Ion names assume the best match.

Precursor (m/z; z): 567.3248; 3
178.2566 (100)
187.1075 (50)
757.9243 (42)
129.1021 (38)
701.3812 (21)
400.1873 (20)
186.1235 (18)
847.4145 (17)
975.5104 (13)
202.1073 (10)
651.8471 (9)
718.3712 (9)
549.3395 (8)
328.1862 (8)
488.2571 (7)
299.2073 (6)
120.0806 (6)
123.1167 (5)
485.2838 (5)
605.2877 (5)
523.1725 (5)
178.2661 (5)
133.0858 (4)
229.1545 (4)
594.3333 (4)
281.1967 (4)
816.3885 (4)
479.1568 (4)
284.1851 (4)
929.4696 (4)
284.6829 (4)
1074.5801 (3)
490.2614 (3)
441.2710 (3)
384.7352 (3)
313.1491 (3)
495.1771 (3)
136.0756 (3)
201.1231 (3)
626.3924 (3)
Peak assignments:
b2	186.12
y2-H2O	201.12
b3-H2O	281.20
b3	299.21
int. IVD	328.19
int. IVDL	441.27
y8²⁺	488.26
y4	490.26
y10²⁺	594.33
y5	605.29
b6	626.39
y11²⁺	651.85
y12²⁺	701.38
y6	718.37
y13²⁺	757.92
y7	847.41
y8	975.51
y9	1074.58
ID: GKIVDLVKELDRDTV (99%)
Calculated monoisotopic mass: 1698.9516 Da
Error: +0.6 ppm
Explained intensity: 38%
Bond coverage: 10 of 14
Stretches of unproven order: G1-K2, R12-V15

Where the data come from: Organism(s): Homo sapiens. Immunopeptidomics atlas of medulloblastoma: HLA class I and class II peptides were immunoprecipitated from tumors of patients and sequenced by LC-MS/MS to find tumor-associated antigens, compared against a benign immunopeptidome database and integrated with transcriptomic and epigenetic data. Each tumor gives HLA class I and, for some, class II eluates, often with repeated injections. Sample details: material: brain tumor tissue; clinical group: medulloblastoma; extract: HLA class II immunoprecipitation (Tü39 and L243). Protease digestion: not performed. Mass spectrometer: Orbitrap Fusion Lumos. Fragmentation method: HCD.